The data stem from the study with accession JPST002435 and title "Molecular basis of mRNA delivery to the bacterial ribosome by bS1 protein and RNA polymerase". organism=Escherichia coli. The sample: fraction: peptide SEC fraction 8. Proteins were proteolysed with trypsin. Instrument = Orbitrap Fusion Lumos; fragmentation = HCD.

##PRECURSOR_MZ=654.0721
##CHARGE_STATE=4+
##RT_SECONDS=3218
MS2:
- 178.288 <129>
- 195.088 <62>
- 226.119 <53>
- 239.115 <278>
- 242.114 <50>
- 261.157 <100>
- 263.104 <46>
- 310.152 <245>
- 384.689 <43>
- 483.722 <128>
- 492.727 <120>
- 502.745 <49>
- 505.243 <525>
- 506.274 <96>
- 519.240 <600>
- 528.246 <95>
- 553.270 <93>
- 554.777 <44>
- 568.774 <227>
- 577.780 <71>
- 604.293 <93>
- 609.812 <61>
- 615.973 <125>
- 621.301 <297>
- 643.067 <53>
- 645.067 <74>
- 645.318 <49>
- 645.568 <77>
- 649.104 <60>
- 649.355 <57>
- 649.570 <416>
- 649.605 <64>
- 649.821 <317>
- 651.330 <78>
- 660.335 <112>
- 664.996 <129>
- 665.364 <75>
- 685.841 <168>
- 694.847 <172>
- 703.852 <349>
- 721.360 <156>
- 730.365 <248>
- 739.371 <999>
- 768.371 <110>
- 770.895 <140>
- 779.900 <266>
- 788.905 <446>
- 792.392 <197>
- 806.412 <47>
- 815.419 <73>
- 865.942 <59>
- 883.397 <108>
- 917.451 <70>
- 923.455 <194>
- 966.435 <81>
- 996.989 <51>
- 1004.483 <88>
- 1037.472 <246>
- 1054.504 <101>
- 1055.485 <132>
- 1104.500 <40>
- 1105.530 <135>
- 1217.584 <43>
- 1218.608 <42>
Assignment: no confident match
Precursor neutral mass: 2612.259 Da